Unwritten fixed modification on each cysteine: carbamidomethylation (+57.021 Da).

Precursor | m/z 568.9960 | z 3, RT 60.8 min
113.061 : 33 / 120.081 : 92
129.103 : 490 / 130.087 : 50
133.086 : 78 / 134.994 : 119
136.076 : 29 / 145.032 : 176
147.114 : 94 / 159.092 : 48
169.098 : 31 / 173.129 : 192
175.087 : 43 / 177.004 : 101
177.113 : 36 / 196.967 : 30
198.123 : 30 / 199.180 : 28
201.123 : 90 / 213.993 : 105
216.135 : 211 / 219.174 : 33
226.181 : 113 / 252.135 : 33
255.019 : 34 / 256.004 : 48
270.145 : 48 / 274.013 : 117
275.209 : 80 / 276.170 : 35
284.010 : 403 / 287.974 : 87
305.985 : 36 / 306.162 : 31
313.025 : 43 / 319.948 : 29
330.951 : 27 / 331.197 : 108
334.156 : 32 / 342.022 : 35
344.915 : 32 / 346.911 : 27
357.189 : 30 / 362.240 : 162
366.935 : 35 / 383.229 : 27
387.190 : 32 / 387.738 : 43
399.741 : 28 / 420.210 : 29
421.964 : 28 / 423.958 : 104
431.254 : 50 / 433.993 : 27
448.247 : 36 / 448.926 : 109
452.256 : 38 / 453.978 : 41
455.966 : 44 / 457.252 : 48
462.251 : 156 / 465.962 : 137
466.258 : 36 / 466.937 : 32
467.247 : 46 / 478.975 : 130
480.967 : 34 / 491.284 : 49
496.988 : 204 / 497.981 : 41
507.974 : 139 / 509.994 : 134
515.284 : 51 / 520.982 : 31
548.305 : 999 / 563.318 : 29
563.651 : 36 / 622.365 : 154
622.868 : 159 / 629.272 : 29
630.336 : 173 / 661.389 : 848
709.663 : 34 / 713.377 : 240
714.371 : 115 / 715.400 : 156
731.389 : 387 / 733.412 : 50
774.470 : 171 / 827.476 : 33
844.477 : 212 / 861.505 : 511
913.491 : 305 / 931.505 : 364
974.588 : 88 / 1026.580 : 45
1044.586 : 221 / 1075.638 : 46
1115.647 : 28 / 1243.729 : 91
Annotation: 120.081 (Imm-F); 129.103 (y1-H2O); 130.087 (y1-NH3); 147.114 (y1); 159.092 (Imm-W); 169.098 (int PA); 173.129 (int LS-CO); 198.123 (int SK-H2O); 201.123 (int LS); 216.135 (int SK); 252.135 (int PAT-H2O); 270.145 (int PAT); 275.209 (y2); 276.170 (b2); 306.162 (int FW-CO); 331.197 (y6^2+); 334.156 (int FW); 357.189 (b6-H2O^2+); 362.240 (y3); 383.229 (int PATL); 387.190 (int LGES); 387.738 (y7^2+); 431.254 (y8^2+); 457.252 (b8-H2O^2+); 462.251 (b3); 466.258 (b8^2+); 491.284 (y4); 548.305 (y5); 563.318 (parent-NH3^3+); 563.651 (parent-NH3^3+ 13C); 622.365 (y12^2+); 622.868 (y12^2+ 13C); 630.336 (b5); 661.389 (y6); 713.377 (b6-H2O); 714.371 (b6-NH3); 715.400 (y13^2+); 731.389 (b6); 774.470 (y7); 844.477 (b7); 861.505 (y8); 913.491 (b8-H2O); 931.505 (b8); 974.588 (y9); 1026.580 (b9-H2O); 1044.586 (b9); 1075.638 (y10); 1243.729 (y12)
Candidate peptides:
* KFWPATLSILGESKK: 99%
Modifications: none; Error: +3.0 ppm; Share of listed intensity explained: 69%; Bond coverage: 12 of 14; From protein: Alsin (ALS2, Q96Q42); Precursor neutral mass: 1703.966 Da; Residues whose order the peaks leave open: K1-F2, P4-A5

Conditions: The sample was prepared from Homo sapiens. Digestion enzyme: trypsin. Precursors were fragmented using HCD.